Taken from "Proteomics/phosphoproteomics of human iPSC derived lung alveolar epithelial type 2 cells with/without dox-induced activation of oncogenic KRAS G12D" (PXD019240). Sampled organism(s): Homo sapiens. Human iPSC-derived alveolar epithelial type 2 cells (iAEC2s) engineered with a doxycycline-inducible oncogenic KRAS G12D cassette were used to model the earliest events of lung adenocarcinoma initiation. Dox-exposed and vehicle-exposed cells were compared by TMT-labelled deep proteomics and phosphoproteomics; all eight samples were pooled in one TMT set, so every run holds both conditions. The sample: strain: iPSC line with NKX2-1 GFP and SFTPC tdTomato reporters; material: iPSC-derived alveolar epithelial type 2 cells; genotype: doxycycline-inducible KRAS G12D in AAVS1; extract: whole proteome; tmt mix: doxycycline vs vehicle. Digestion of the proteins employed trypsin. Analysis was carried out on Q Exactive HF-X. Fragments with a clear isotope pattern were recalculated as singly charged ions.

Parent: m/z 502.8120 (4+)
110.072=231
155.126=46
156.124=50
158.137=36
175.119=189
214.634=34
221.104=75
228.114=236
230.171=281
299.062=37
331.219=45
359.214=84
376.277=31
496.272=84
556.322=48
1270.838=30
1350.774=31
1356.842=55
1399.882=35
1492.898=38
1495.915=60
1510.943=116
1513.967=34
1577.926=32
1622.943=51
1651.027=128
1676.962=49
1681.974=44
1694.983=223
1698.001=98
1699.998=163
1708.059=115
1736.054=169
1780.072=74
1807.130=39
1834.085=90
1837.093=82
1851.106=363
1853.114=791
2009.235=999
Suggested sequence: (+229.16)-EHLEK(+229.16)K(+229.16)GPQVR
ID confidence: 99%
Alternative assignments: n/a
Precursor error: -0.4 ppm; Share of listed intensity explained: 19%
Annotation:
110.072=231 "imm H"
155.126=46 "unassigned"
156.124=50 "unassigned"
158.137=36 "unassigned"
175.119=189 "y1"
214.634=34 "unassigned"
221.104=75 "unassigned"
228.114=236 "unassigned"
230.171=281 "tag ion"
299.062=37 "unassigned"
331.219=45 "a1"
359.214=84 "b1"
376.277=31 "unassigned"
496.272=84 "b2"
556.322=48 "y5"
1270.838=30 "y7"
1350.774=31 "unassigned"
1356.842=55 "unassigned"
1399.882=35 "y8"
1492.898=38 "unassigned"
1495.915=60 "unassigned"
1510.943=116 "unassigned"
1513.967=34 "unassigned"
1577.926=32 "unassigned"
1622.943=51 "unassigned"
1651.027=128 "unassigned"
1676.962=49 "unassigned"
1681.974=44 "unassigned"
1694.983=223 "unassigned"
1698.001=98 "unassigned"
1699.998=163 "unassigned"
1708.059=115 "unassigned"
1736.054=169 "unassigned"
1780.072=74 "unassigned"
1807.130=39 "unassigned"
1834.085=90 "unassigned"
1837.093=82 "unassigned"
1851.106=363 "unassigned"
1853.114=791 "unassigned"
2009.235=999 "unassigned"